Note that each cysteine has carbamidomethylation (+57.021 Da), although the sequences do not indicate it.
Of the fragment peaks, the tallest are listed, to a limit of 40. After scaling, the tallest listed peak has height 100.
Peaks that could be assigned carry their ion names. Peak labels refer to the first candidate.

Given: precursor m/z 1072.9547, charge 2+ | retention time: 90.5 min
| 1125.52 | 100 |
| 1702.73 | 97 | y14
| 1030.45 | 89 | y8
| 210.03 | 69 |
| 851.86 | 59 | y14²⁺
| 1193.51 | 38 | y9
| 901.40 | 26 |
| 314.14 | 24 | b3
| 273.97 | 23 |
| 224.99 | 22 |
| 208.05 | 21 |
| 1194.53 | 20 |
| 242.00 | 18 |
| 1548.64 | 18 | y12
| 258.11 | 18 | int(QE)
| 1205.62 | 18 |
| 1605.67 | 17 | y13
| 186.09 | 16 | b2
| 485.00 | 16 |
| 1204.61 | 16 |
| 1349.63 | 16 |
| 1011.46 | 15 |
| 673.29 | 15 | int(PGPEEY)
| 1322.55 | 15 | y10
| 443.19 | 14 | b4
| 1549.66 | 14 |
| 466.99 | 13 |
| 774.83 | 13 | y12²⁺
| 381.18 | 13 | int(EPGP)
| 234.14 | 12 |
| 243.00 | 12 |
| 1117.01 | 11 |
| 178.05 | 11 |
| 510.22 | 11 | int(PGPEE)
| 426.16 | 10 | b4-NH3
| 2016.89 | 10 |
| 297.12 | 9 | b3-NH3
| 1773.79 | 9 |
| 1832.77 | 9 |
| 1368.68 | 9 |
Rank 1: GQQEPGPEEYPSYEEYSR (90%)
Modified residues: none; Molecular formula: C93H129N23O36; Theoretical neutral mass: 2143.8971 Da; Precursor error: -1.0 ppm; From protein: Glutactin (Glt, P33438); Species: Drosophila melanogaster; Residues whose order the peaks leave open: G1-Q2, P7-E8, P11-R18

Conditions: The origin of the sample is Drosophila melanogaster. Experimental condition: material: whole larvae lysate; extract: anti-Myc immunoprecipitation. The proteins had been digested by trypsin. MS instrument: Q Exactive.